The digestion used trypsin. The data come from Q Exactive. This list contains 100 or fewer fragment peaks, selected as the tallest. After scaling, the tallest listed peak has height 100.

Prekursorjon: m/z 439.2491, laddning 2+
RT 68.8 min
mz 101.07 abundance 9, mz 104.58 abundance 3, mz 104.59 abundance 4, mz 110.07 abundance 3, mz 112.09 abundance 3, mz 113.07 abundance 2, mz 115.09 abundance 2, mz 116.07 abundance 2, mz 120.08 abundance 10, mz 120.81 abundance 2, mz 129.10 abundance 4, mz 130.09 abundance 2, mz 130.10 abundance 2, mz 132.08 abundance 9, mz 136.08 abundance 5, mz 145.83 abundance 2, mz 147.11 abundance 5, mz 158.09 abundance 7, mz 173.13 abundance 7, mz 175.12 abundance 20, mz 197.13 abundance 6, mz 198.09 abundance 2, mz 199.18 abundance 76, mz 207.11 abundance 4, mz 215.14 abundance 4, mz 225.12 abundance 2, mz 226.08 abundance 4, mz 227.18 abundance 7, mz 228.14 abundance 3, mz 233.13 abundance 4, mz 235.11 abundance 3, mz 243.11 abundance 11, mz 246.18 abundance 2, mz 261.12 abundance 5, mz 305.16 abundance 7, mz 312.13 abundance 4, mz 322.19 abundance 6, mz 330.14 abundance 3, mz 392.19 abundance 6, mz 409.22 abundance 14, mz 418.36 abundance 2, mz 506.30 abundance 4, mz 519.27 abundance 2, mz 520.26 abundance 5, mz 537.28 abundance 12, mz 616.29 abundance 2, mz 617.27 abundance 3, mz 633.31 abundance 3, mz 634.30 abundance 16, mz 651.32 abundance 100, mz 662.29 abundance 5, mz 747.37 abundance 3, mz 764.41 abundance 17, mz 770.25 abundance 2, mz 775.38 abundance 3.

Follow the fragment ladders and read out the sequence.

In neutral form, the 2+ precursor at m/z 439.2491 has a mass of 876.484 Da.

y series | from C-terminus | start H2O + H+ (19.018):
y1 175.12: +156.10 = R
y2 322.19: +147.07 = F
y3 409.22: +87.03 = S
y4 537.28: +128.06 = Q
y5 651.32: +114.04 = N
y6 764.41: +113.09 = L/I
Mass difference, last y ion to MH+: 113.08 = L/I

The matched peptide is LINQSFR, calculated mass 876.482 Da. Telling L from I takes more than these masses.

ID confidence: 0.99
Explained peaks:
ion	m/z
y5	651.32
a2	199.18
y1	175.12
y6	764.41
y5-NH3	634.30
y3	409.22
y4	537.28
NQ internal	243.11
imm. F	120.08
imm. Q	101.07
b2	227.18
y1-NH3	158.09
y2-NH3	305.16
y2	322.19
y3-NH3	392.19
y4-NH3	520.26
NQS-H2O internal	312.13
SF-CO internal	207.11
imm. R-NH3	112.09
y5-H2O	633.31
NQS internal	330.14
IN internal	228.14
SF internal	235.11
y4-H2O	519.27